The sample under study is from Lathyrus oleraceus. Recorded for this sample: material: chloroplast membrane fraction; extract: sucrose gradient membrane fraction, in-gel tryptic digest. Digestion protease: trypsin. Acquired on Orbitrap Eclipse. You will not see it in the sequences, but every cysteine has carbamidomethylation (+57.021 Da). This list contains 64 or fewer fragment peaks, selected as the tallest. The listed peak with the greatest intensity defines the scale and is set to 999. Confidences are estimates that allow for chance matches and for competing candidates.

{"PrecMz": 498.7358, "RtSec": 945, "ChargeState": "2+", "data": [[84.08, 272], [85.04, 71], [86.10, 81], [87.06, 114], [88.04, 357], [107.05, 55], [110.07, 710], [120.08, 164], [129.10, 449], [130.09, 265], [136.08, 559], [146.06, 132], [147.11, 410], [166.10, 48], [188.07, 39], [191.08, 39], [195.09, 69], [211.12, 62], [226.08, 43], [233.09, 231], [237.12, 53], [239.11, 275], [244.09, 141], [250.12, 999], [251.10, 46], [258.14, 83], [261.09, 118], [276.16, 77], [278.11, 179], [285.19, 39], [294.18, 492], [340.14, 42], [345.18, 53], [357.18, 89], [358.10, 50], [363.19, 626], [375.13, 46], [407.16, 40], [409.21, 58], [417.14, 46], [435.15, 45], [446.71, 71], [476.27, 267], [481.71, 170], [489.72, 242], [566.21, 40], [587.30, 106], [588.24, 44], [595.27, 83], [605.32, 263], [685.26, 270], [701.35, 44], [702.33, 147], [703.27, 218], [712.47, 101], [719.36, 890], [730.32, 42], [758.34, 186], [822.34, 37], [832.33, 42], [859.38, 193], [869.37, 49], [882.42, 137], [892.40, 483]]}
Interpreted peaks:
mz,ion
147.11,y(1) +K
276.16,y(2) +E
363.19,y(3) +S
476.27,y(4) +I
605.32,y(5) +E
719.36,y(6) +N
882.42,y(7) +Y
278.11,b(2) +NY
129.10,y(1)-H2O
130.09,y(1)-NH3
258.14,y(2)-H2O
345.18,y(3)-H2O
587.30,y(5)-H2O
701.35,y(6)-H2O
702.33,y(6)-NH3
261.09,b(2)-NH3
375.13,b(3)-NH3
87.06,a(1)
250.12,a(2)
226.08,NE-H2O internal
244.09,NE internal
357.18,NEI internal
407.16,YNE internal
84.08,imm(K-NH3)
86.10,imm(L/I)
136.08,imm(Y)
Best hit: NYNEISEK, confident
Modifications: none
Chemical formula: C42H65N11O17
Calculated mass: 995.4560 Da
Intensity explained: 55%
Observed mass: 995.457 Da
Stretches of unproven order: none
Likely interfering peptide: HTYGEDFK, 2+, precursor 498.73. Ions: b(2) 239.11, y(2) 294.18, y(3) 409.21, b(5) 588.24, y(5) 595.27, b(6) 703.27, y(6) 758.34, y(7) 859.38